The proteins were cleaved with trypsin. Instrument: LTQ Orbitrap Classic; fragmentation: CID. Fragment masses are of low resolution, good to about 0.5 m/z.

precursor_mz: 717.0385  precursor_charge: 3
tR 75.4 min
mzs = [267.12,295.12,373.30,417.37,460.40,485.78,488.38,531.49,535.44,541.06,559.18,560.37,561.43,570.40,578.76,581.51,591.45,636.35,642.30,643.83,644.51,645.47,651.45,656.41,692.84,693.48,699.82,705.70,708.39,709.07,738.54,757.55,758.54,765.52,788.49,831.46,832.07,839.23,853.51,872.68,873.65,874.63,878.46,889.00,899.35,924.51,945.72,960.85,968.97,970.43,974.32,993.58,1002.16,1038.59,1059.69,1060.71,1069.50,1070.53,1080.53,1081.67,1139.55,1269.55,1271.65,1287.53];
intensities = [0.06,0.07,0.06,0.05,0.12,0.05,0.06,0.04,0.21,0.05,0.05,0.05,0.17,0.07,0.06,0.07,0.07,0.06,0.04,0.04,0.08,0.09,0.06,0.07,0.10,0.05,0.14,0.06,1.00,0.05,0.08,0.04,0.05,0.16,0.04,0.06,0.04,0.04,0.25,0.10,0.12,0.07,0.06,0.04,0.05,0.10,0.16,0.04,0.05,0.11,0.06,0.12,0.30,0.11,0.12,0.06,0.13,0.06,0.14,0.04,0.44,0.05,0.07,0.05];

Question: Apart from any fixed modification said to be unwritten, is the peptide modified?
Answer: None to report.

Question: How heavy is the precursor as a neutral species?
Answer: 2148.094 Da, which is the difference m/z − 1.00728 multiplied by 3.

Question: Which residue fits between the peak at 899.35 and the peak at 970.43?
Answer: The step is 71.08; alanine (A) has residue mass 71.04 and matches it.

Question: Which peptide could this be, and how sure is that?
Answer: LVNDSLQEAVSDLNYDIIK - 99%

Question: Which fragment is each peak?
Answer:
b18++ 1002.16
b10++ 535.44
y6 765.52
b17++ 945.72
y9 1080.53
b10 1069.50
y8 993.58
b9 970.43
b13++ 692.84
b12 1271.65
b15++ 831.46
y5 651.45
y4 488.38
b11++ 578.76
y7 878.46
y3 373.30
b10 M+1 1070.53
b12++ 636.35
b8 899.35
y9++ 541.06
y17++ 968.97
b9++ 485.78
y9 M+1 1081.67
b16++ 889.00
b6 642.30

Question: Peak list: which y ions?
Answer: y3, y4, y5, y6, y7, y8, y9 and y17.

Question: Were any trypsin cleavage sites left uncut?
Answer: There are none.